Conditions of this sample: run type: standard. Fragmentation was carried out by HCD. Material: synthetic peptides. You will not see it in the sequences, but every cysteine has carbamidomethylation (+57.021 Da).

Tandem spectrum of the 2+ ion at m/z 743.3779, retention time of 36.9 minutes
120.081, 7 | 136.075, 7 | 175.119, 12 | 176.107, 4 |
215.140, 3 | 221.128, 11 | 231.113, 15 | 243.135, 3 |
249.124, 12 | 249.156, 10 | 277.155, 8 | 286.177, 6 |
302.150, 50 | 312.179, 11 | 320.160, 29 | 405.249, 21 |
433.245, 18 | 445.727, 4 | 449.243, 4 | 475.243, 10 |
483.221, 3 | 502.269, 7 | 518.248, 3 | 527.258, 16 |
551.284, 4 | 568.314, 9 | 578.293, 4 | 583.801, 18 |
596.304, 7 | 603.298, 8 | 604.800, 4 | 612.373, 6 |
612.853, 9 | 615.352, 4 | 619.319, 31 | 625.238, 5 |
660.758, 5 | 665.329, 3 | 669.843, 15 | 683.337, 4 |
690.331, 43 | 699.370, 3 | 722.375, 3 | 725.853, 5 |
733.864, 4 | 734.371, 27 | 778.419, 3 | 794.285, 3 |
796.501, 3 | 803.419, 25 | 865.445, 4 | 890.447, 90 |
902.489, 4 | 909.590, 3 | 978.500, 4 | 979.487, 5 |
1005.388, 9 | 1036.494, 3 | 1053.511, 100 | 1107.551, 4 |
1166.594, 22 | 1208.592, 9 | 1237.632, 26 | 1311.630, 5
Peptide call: FTALYSLSQYHR, probability 99%
Calculated monoisotopic mass: 1484.7412 Da
Share of listed intensity explained: 83%
Bonds covered: 11 of 11
Residues whose order the peaks leave open: none
Assigned peaks: 120.081 [Imm-F]; 136.075 [Imm-Y]; 175.119 [y1+]; 221.128 [a2+]; 231.113 [b2-H2O+]; 249.124 [b2+]; 277.155 [internal LY]; 286.177 [internal TAL]; 302.150 [b3-H2O+]; 312.179 [y2+]; 320.160 [b3+]; 405.249 [a4+]; 433.245 [b4+]; 445.727 [y7++]; 475.243 [y3+]; 527.258 [y8++]; 568.314 [a5+]; 578.293 [b5-H2O+]; 583.801 [y9++]; 596.304 [b5+]; 603.298 [y4+]; 619.319 [y10++]; 665.329 [b6-H2O+]; 669.843 [y11++]; 683.337 [b6+]; 690.331 [y5+]; 734.371 [prec-H2O++]; 778.419 [b7-H2O+]; 803.419 [y6+]; 865.445 [b8-H2O+]; 890.447 [y7+]; 1036.494 [y8-NH3+]; 1053.511 [y8+]; 1166.594 [y9+]; 1237.632 [y10+]; 1311.630 [b11+]